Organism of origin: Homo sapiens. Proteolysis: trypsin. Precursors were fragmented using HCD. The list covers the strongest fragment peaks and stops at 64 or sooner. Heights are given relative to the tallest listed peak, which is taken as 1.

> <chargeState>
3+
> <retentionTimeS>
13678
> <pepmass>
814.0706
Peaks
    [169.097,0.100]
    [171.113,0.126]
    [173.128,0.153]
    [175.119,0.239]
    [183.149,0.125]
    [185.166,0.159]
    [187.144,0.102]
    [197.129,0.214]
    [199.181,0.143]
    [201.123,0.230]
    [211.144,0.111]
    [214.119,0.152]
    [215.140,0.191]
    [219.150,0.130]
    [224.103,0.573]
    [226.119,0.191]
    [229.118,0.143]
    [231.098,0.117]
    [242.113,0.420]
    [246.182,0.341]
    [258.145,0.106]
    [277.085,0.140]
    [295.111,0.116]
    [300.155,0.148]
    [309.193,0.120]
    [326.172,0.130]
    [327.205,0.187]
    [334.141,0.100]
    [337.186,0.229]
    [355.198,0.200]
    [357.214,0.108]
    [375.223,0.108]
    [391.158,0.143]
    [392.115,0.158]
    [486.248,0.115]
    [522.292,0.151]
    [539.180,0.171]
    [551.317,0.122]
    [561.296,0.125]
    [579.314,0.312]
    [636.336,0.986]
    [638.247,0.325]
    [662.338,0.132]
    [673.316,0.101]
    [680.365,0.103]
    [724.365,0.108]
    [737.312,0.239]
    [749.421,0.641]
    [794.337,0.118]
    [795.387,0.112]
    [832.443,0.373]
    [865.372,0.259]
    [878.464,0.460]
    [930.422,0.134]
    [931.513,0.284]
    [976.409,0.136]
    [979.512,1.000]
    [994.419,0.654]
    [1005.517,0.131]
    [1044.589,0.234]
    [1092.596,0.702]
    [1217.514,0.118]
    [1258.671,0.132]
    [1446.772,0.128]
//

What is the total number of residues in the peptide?
23 residues long.

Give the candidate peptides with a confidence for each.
{"VFM(ox)EDVGAEPGSILTELGGFEVK": "99%"}

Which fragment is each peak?
internal LG: 171.11
internal SI-CO: 173.13
internal LT-CO: 187.14
internal LT-H2O: 197.13
internal SI: 201.12
internal LT: 215.14
a2: 219.15
internal PGS-H2O: 224.10
internal EV: 229.12
internal TE: 231.10
internal PGS: 242.11
y2: 246.18
internal GSI: 258.15
internal M(ox)E: 277.09
internal FM(ox): 295.11
internal ELG: 300.16
internal GFE: 334.14
internal PGSI: 355.20
y3-H2O: 357.21
y3: 375.22
internal GGFE: 391.16
internal M(ox)ED: 392.12
y4: 522.29
internal FM(ox)ED: 539.18
y5-H2O: 561.30
y5: 579.31
y6: 636.34
b5: 638.25
b6-CH4SO: 673.32
b6: 737.31
y7: 749.42
b7: 794.34
b8: 865.37
y8: 878.46
b9-CH4SO: 930.42
b9-H2O: 976.41
y9: 979.51
b9: 994.42
y10: 1092.60
b12-H2O: 1217.51
y14: 1446.77